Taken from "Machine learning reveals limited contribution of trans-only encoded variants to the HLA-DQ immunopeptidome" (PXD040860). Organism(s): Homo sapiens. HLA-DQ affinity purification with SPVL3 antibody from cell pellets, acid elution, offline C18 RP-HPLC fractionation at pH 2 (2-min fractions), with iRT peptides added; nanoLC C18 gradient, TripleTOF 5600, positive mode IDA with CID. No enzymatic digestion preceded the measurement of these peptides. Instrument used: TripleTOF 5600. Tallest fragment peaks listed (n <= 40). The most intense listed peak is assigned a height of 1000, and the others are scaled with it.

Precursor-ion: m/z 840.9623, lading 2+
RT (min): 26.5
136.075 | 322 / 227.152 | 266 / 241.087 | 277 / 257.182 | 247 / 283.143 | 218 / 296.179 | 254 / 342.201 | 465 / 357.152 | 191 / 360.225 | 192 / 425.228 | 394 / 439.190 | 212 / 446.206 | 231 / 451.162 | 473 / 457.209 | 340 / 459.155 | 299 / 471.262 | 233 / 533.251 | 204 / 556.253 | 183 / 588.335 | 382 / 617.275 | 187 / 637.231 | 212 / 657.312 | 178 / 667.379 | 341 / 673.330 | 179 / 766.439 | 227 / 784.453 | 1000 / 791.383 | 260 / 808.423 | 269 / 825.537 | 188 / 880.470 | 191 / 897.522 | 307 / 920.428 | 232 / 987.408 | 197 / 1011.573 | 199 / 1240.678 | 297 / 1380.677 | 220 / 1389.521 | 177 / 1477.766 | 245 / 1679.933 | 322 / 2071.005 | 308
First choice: ILDVNDNIPVVENKV
Certainty: 90%
Formula: C74H125N19O25; Monoisotopic mass: 1679.9094 Da; Precursor error: +0.4 ppm; Matched intensity: 27%; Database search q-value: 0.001; Protein match: Desmoglein-2 (DSG2, Q14126); Protein positions: 262-276
Ion assignments:
136.075 | 322 ? / 227.152 | 266 ? / 241.087 | 277 ? / 257.182 | 247 ? / 283.143 | 218 ? / 296.179 | 254 ? / 342.201 | 465 b3 / 357.152 | 191 ? / 360.225 | 192 y3 / 425.228 | 394 ? / 439.190 | 212 ? / 446.206 | 231 ? / 451.162 | 473 ? / 457.209 | 340 ? / 459.155 | 299 ? / 471.262 | 233 y4-H2O / 533.251 | 204 ? / 556.253 | 183 ? / 588.335 | 382 y5 / 617.275 | 187 ? / 637.231 | 212 ? / 657.312 | 178 ? / 667.379 | 341 int PVVENK / 673.330 | 179 ? / 766.439 | 227 y7-H2O / 784.453 | 1000 y7 / 791.383 | 260 ? / 808.423 | 269 ? / 825.537 | 188 ? / 880.470 | 191 ? / 897.522 | 307 ? / 920.428 | 232 ? / 987.408 | 197 ? / 1011.573 | 199 y9 / 1240.678 | 297 ? / 1380.677 | 220 ? / 1389.521 | 177 ? / 1477.766 | 245 ? / 1679.933 | 322 ? / 2071.005 | 308 ?